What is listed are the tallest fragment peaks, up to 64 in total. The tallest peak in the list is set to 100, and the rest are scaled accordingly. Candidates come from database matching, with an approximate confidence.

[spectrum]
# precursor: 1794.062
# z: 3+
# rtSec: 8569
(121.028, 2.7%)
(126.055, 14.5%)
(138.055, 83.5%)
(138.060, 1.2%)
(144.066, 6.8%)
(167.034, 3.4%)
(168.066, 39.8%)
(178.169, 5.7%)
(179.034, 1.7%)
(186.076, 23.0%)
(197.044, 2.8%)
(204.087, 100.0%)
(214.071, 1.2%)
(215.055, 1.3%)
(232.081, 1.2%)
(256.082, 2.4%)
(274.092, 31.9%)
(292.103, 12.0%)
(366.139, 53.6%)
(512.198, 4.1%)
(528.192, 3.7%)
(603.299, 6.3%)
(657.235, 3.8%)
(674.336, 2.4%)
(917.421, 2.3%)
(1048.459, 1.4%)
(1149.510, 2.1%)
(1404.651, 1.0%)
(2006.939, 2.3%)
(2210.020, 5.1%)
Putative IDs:
  AVISMLNETMNEAPEETK carrying about 3373 Da of N-glycan of unsettled composition (high)
Peak labels: y5 at 603.299; y6 +A at 674.336; y8 +NE at 917.421; y9 +M at 1048.459; y10 +T at 1149.510; b13 at 1404.651; ox HexNAc fragment at 138.055; ox HexNAc fragment at 144.066; ox HexNAc-2H2O at 168.066; ox HexNAc-H2O at 186.076; ox HexNAc at 204.087; ox NeuAc-H2O at 274.092; ox NeuAc at 292.103; ox HexHexNAc at 366.139; ox HexHexNAcFuc at 512.198; ox Hex2HexNAc at 528.192; ox HexHexNAcNeuAc at 657.235; Y0 at 2006.939; Y1 at 2210.020

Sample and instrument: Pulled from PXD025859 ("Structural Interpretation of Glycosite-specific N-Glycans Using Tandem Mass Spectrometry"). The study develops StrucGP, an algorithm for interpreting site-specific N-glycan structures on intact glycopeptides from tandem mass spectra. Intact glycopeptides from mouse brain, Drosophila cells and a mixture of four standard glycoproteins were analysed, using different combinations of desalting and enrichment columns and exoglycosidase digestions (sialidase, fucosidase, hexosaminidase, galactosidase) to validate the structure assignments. The sample: organism: Mus musculus; material: brain; treatment: untreated; extract: C18 desalting, MAX then HILIC glycopeptide enrichment. Digestion: trypsin. Fragmentation by HCD; spectra measured on Orbitrap Fusion Lumos.